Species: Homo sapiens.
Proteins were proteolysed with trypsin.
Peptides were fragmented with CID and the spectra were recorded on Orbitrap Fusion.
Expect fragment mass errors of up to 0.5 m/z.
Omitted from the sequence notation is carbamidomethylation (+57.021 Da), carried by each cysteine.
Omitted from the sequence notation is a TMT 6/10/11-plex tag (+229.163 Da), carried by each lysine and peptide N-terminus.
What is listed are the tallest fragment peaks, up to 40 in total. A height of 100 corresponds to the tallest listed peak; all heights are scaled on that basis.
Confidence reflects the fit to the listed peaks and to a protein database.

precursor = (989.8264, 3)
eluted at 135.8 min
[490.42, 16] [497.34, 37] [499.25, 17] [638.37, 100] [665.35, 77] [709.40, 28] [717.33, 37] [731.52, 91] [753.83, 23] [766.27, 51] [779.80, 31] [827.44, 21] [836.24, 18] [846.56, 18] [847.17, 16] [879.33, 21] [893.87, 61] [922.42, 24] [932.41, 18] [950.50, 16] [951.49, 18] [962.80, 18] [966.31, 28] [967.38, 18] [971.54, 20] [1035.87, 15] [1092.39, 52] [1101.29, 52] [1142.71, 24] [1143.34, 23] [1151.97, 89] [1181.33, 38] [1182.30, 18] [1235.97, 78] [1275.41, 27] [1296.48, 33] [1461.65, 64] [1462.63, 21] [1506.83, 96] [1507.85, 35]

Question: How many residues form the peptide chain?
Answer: A total of 25 residues.

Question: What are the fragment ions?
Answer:
mz,ion
497.34,y4
665.35,y6
766.27,y7
879.33,y8
966.31,y9
1181.33,y12
1296.48,y13
1506.83,y15
753.83,y15^2
846.56,y16^2
1275.41,b9
638.37,b9^2
1461.65,b10
731.52,b10^2
779.80,b11^2
836.24,b12^2
893.87,b13^2
922.42,b14^2
1101.29,b18^2
1151.97,b19^2
1235.97,b21^2
1035.87,b17-18^2
1092.39,b18-18^2
827.44,b5 or b12-18^2
1143.34,b19-17^2 or b19-18^2
967.38,y9 M+1
1182.30,y12 M+1
1462.63,b10 M+1
1507.85,y15 M+1

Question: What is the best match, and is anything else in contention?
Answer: QNAHFSTMEWPIDGGTSLTPAPPQR
How sure: 99%
Also possible: n/a

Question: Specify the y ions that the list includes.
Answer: y4, y6, y7, y8, y9, y12, y13, y15 and y16.

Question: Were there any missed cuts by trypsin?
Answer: Zero missed sites.

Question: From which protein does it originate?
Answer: LLGL scribble cell polarity complex component 2 (LLGL2, Q6P1M3), residues 411 to 435.

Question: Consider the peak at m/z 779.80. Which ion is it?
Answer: The ion b11^2 accounts for m/z 779.80: the first 11 residues (QNAHFSTMEWP), charge 2+.